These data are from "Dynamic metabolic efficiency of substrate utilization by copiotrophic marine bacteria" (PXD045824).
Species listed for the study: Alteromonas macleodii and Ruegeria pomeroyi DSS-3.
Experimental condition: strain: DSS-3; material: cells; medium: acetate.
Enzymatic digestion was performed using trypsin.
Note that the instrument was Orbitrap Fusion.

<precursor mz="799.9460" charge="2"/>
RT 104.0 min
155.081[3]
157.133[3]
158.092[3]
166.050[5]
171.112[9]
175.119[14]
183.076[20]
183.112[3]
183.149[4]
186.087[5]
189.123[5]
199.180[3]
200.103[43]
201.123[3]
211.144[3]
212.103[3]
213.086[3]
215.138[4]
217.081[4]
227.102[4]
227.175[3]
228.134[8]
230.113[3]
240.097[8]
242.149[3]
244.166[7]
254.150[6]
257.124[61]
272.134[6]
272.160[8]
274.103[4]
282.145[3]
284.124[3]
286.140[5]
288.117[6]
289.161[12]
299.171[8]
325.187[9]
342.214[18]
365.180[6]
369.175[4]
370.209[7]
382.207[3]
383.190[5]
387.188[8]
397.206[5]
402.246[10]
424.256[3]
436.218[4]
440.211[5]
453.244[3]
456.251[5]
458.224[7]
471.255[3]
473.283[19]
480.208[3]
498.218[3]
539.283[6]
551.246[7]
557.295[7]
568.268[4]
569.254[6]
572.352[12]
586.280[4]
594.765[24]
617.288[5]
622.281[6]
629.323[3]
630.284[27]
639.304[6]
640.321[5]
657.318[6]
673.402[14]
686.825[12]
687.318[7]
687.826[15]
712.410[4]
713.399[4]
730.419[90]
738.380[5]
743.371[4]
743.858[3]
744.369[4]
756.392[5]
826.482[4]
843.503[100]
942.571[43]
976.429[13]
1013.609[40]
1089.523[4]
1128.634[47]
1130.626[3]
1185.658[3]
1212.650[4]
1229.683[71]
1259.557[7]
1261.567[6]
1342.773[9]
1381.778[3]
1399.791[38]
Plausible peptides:
1. AQGLTDAVLGTVALNR	very high, 99%
Modified residues: none
Molecular formula: C68H119N21O23
Precursor error: -0.8 ppm
Cleavages seen: 14 of 15
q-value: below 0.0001
Taxon: Ruegeria pomeroyi
Neutral mass: 1597.877 Da
Order not shown by the fragments: A1-Q2
Ion assignments: 158.092 y1-NH3; 171.112 internal-GL; 175.119 y1; 183.076 b2-NH3; 183.112 internal-TV-H2O; 186.087 internal-QG; 200.103 b2; 201.123 internal-TV; 215.138 internal-LT; 217.081 internal-TD; 228.134 internal-LN; 240.097 b3-NH3; 254.150 internal-GLT-H2O; 257.124 b3; 272.134 y2-NH3; 272.160 internal-GLT; 286.140 internal-DAV; 288.117 internal-TDA; 289.161 y2; 299.171 internal-QGL; 342.214 a4; 370.209 b4; 387.188 internal-GLTD; 402.246 y3; 453.244 b5-H2O; 471.255 b5; 473.283 y4; 568.268 b6-H2O; 569.254 b6-NH3; 572.352 y5; 586.280 b6; 629.323 a7; 639.304 b7-H2O; 657.318 b7; 673.402 y6; 712.410 y7-H2O; 713.399 y7-NH3; 730.419 y7; 738.380 b8-H2O; 756.392 b8; 826.482 y8-NH3; 843.503 y8; 942.571 y9; 1013.609 y10; 1128.634 y11; 1212.650 y12-NH3; 1229.683 y12; 1342.773 y13; 1381.778 y14-H2O; 1399.791 y14